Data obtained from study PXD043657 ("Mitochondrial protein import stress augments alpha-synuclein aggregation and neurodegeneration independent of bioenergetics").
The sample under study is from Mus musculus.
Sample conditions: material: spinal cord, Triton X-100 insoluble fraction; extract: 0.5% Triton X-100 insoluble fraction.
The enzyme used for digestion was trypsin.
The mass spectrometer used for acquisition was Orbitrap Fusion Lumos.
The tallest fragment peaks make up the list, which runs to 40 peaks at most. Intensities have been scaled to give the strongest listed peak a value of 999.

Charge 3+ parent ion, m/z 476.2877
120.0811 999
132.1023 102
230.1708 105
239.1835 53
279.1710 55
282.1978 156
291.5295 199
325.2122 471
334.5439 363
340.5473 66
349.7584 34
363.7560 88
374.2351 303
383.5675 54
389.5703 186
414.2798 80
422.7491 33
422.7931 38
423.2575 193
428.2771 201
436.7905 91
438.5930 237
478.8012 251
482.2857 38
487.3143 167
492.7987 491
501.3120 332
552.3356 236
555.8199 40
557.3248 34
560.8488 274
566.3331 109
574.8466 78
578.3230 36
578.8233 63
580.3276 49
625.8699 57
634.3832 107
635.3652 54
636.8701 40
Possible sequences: {"[TMT6plex]-RK[TMT6plex]EEFFI": "98%"}
PTMs: a TMT 6/10/11-plex tag on the N-terminus and a TMT 6/10/11-plex tag on K2; Monoisotopic mass: 1425.8386 Da; Mass error: +1.9 ppm; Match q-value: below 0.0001; Source protein: Cell adhesion molecule 4 (Cadm4, Q8R464); Precursor neutral mass: 1425.841 Da; Residues whose order the peaks leave open: R1-E3
Labelled peaks:
imm. F 120.0811
y1 132.1023
whole tag 230.1708
y2 279.1710
b2-NH3++ 363.7560
b3-NH3++ 428.2771
b3++ 436.7905
b4-NH3++ 492.7987
b4++ 501.3120
b5-NH3++ 566.3331
b5++ 574.8466